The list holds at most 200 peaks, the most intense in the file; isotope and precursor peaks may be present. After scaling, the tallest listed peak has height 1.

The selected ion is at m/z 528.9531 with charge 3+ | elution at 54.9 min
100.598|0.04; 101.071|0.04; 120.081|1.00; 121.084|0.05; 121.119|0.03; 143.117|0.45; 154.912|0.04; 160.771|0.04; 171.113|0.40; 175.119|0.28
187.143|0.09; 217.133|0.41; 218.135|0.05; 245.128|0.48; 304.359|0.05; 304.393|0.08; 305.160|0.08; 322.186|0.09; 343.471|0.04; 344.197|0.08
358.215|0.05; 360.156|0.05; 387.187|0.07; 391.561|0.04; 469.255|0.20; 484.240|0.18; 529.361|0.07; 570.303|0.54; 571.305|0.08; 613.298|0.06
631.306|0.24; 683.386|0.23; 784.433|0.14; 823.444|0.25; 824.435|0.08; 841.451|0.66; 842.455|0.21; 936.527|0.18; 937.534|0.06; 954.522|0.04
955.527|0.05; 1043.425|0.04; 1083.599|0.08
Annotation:
  175.119 y1
  322.186 y2
  469.255 y3
  570.303 y4
  683.386 y5
  784.433 y6
  841.451 y7
  171.113 b2
  387.187 b4
  484.240 b5
  631.306 b6
  305.160 y2-17
  823.444 y7-18
  824.435 y7-17
  936.527 y8-18
  1083.599 y9-18
  613.298 b6-18
  143.117 a2
  217.133 int. PF-28
  245.128 int. PF
  358.215 int. PFI
  360.156 int. DPF
  120.081 immonium F
  121.084 immonium F M+1
  218.135 int. PF-28 M+1
  571.305 y4 M+1
  842.455 y7 M+1
  937.534 y8-18 M+1
Candidate: VATDPFIGTLTFFR
ID confidence: 99%
PTMs: none | Formula: C76H113N17O20 | Theoretical neutral mass: 1583.8348 Da | Error: +1.7 ppm | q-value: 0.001 | From protein: Translation elongation factor EFG/EF2 domain-containing protein (PCOR1329_LOCUS30383, A0ABN9SKN4)

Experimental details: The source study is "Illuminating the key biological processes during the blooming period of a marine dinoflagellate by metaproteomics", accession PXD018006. The sample originates from Prorocentrum donghaiense. Digestion enzyme: trypsin. Peptides were fragmented with HCD and the spectra were recorded on Q Exactive HF.